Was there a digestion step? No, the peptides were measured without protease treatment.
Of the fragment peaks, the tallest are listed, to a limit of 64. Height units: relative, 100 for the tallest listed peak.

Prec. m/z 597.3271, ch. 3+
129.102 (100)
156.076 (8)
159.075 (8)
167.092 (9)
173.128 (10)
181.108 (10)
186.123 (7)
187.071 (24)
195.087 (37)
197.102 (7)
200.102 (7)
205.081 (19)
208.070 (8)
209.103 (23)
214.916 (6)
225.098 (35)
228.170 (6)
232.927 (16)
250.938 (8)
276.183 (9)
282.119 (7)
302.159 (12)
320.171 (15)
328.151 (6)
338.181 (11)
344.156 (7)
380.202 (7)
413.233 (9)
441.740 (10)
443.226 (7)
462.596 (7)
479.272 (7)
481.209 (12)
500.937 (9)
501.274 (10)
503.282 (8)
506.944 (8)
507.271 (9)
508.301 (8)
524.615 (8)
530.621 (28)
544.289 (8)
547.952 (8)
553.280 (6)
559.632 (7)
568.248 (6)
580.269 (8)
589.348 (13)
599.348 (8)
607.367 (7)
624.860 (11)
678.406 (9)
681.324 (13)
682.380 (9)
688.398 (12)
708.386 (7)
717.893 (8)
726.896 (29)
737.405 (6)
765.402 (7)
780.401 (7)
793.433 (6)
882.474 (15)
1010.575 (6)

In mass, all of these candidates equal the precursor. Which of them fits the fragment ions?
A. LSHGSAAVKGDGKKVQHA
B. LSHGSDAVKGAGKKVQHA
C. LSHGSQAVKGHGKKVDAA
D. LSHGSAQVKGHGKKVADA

Which one? D, LSHGSAQVKGHGKKVADA. b and y ions matched in the spectrum: 5 for A, 2 for B, 11 for C and 13 for D.

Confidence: confident, 99%
Assignments: y2 at 205.081; y5 at 503.282; y7 at 688.398; y8++ at 413.233; y9 at 882.474; y9++ at 441.740; y10 at 1010.575; y15++ at 726.896; y16+++ at 530.621; y17+++ at 559.632; b3 at 338.181; b6 at 553.280; b7 at 681.324; b8 at 780.401; b14++ at 708.386; y2-H2O at 187.071; y15-H2O++ at 717.893; b3-H2O at 320.171; a2 at 173.128; int(SHG) at 282.119; int(GSAQ) at 344.156; int(KGHG) at 380.202